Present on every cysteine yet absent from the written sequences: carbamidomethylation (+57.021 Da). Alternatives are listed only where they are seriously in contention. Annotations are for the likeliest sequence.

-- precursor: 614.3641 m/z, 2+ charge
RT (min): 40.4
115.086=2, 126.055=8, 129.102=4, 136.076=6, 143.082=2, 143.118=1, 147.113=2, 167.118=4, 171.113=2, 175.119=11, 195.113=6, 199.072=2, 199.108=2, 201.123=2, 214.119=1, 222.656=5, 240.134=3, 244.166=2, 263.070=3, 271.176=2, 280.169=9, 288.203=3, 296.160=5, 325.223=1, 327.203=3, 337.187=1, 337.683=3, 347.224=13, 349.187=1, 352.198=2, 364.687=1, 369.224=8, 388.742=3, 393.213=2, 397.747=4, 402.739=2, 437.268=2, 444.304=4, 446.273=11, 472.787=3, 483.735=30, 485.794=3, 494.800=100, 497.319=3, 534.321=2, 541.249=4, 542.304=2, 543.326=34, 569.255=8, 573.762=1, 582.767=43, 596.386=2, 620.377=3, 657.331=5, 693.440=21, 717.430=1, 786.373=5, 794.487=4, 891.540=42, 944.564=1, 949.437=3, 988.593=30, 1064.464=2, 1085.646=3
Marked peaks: 115.086 (a2), 143.082 (b2), 167.118 (int. PP-CO), 171.113 (int. PT-CO), 175.119 (y1), 195.113 (int. PP), 199.108 (int. PT), 240.134 (b3), 296.160 (int. PPT), 325.223 (int. PVK), 337.187 (b4), 347.224 (y6^2+), 352.198 (y3-NH3), 369.224 (y3), 388.742 (y7-H2O^2+), 393.213 (int. PPPT), 397.747 (y7^2+), 437.268 (y8-H2O^2+), 446.273 (y8^2+), 485.794 (y9-H2O^2+), 494.800 (y9^2+), 497.319 (y4), 534.321 (y10-H2O^2+), 543.326 (y10^2+), 596.386 (y5), 620.377 (int. PPTPVK), 693.440 (y6), 794.487 (y7), 891.540 (y8), 988.593 (y9), 1085.646 (y10)
Best candidate: AAPPPTPVKPPR (confident)
Modified residues: none
Elemental formula: C57H94N16O14
Intensity explained: 66%
Protein's organism: Homo sapiens
Neutral mass: 1226.714 Da
Order taken from the database: none

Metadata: Species sampled: Homo sapiens. The sample: clinical group: histologically normal; time: fetal; material: placenta; extract: basic reversed-phase peptide fractionation; method: basic reversed-phase fractionation, LTQ Orbitrap Elite; fraction: 14. The experiment used HCD for fragmentation.